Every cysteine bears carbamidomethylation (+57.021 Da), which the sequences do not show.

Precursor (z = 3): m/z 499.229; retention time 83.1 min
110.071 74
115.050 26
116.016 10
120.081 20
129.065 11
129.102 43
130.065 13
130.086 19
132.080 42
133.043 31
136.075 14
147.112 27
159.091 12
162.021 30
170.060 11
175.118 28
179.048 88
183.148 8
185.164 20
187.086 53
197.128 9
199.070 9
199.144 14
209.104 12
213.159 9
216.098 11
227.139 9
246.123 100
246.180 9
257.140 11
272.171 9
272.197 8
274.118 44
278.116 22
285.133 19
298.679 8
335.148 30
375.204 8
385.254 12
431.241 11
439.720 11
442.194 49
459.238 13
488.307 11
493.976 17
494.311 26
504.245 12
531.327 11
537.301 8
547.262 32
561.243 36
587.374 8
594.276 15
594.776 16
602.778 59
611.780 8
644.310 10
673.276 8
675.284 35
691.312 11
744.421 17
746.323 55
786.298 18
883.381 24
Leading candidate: SWEPLHANPECR, 99%
Elemental formula: C64H94N20O20S
Matched intensity: 43%
Taxon: Homo sapiens
Measured neutral mass: 1494.665 Da
Order not shown by the fragments: S1-W2, P4-L5, P9-E10
What each peak is: 110.071 -> imm(H) | 133.043 -> imm(C(cam)) | 159.091 -> imm(W) | 175.118 -> y1 | 209.104 -> internal-HA | 246.123 -> a2 | 274.118 -> b2 | 335.148 -> y2 | 442.194 -> y7^2 | 547.262 -> y9^2 | 561.243 -> y4 | 602.778 -> y10-18^2 | 611.780 -> y10^2 | 675.284 -> y5 | 746.323 -> y6 | 883.381 -> y7

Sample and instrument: The sample under study is from Homo sapiens. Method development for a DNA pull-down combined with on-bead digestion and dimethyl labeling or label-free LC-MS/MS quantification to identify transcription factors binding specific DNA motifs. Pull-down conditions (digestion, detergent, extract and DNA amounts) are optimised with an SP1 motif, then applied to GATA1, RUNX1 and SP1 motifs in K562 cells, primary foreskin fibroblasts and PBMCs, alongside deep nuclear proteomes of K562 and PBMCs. Recorded for this sample: strain: K562; treatment: none (nuclear proteome); extract: nuclear extract, FASP digest; method: label-free, UPS2 spike-in. Ion dissociation was performed by HCD.